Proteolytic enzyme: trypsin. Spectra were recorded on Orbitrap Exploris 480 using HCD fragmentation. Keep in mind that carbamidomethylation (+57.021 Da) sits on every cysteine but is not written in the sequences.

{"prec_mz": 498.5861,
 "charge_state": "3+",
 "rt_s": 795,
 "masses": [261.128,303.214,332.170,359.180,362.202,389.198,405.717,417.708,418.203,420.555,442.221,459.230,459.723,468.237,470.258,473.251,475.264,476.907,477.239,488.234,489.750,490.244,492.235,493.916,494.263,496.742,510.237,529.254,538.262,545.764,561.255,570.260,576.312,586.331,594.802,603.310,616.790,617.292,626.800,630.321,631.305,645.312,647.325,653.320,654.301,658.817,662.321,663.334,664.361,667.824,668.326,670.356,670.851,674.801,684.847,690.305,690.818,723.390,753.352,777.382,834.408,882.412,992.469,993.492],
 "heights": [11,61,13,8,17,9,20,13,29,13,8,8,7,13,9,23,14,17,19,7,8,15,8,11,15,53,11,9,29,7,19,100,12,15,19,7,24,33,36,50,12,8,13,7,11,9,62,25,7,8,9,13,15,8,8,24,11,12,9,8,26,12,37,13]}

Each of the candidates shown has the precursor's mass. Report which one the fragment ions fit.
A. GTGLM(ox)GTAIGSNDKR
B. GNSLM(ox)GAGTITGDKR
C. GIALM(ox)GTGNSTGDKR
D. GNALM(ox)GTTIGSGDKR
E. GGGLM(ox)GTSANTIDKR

C

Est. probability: 99%
Labelled peaks:
570.260  y11++
662.321  y13++
303.214  y2+
496.742  y10++
630.321  y13-CH4SO++
992.469  y10+
626.800  y12++
538.262  y11-CH4SO++
418.203  y12+++
834.408  y8+
663.334  y6+
594.802  y12-CH4SO++
561.255  y11-H2O++
475.264  y4+
332.170  y6++
468.237  y9++
417.708  y8++
576.312  y5+
261.128  internal LM(ox)
389.198  y7++
459.230  y9-H2O++
777.382  y7+
459.723  y9-NH3++
488.234  y10-NH3++
653.320  y13-H2O++